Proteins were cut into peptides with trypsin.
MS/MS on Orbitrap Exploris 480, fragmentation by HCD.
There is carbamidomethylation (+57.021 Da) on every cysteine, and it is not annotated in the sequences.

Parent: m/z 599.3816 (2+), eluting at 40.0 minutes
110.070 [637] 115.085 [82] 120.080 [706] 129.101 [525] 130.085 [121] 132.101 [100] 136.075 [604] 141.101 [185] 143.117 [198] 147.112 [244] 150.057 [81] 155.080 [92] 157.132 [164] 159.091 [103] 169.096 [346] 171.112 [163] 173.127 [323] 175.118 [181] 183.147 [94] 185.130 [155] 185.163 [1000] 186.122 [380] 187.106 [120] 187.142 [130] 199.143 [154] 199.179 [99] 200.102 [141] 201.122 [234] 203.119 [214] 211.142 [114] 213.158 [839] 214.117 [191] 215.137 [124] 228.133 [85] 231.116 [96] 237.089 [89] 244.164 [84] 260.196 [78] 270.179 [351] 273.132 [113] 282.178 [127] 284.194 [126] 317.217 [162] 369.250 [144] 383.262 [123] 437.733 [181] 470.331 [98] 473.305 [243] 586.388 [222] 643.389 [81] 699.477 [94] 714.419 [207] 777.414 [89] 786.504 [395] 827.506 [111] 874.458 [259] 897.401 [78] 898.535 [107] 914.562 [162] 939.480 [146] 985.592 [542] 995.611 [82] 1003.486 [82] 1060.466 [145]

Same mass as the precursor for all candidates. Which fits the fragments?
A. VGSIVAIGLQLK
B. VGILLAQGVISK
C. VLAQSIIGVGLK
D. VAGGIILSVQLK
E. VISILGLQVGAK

Final answer: C, VLAQSIIGVGLK. Matched fragment ions of the b and y series: 2 for A, 3 for B, 11 for C, 4 for D and 3 for E.

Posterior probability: 99%
Fragment annotation: y(1) at 147.112; y(2) at 260.196; y(3) at 317.217; y(5) at 473.305; y(6) at 586.388; y(7) at 699.477; y(8) at 786.504; y(9) at 914.562; y(10) at 985.592; b(2) at 213.158; b(3) at 284.194; y(1)-H2O at 129.101; y(1)-NH3 at 130.085; a(2) at 185.163; internal-GVG at 214.117; internal-IGV at 270.179; internal-IIGV at 383.262